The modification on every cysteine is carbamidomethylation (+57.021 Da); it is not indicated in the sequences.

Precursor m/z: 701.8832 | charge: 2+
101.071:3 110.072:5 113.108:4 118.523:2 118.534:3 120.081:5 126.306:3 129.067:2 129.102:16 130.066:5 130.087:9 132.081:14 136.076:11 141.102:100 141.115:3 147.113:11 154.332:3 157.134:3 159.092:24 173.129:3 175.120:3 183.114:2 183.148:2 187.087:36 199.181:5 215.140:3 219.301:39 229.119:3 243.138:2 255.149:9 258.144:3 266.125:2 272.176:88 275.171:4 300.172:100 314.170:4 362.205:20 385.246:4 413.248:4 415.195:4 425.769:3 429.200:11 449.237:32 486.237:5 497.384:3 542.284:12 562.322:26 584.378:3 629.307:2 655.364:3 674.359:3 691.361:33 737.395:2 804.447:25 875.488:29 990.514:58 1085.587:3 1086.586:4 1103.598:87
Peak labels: 147.11 (y1), 275.17 (y2), 362.21 (y3), 449.24 (y4), 562.32 (y5), 691.36 (y6), 804.45 (y7), 875.49 (y8), 990.51 (y9), 1103.60 (y10), 300.17 (b2), 129.10 (y1-H2O), 130.09 (y1-NH3), 258.14 (y2-NH3), 1085.59 (y10-H2O), 272.18 (a2), 229.12 (internal LD), 314.17 (internal AIE), 429.20 (internal DAIE), 486.24 (internal WLDA), 101.07 (imm. Q), 159.09 (imm. W)
Possible peptides:
1. LWLDAIELSSQK [99%]
Error: +1.0 ppm | Bonds covered: 10 of 11 | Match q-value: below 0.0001 | From protein: Protein THEM6 (CG4666, Q9W440) | Location: 177-188 | Taxon: Drosophila melanogaster | Order taken from the database: L1-W2

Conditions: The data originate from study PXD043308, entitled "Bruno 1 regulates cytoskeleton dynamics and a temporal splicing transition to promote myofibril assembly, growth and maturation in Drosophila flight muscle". The sample analysed here came from Drosophila melanogaster. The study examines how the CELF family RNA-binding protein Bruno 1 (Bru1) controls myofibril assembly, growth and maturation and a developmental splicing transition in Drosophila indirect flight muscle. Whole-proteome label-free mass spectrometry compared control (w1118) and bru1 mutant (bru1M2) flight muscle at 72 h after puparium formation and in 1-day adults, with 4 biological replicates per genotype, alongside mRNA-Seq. Experimental condition: material: flight muscle. Digestion: trypsin. The mass spectrometer used was Q Exactive HF, with HCD as the fragmentation method.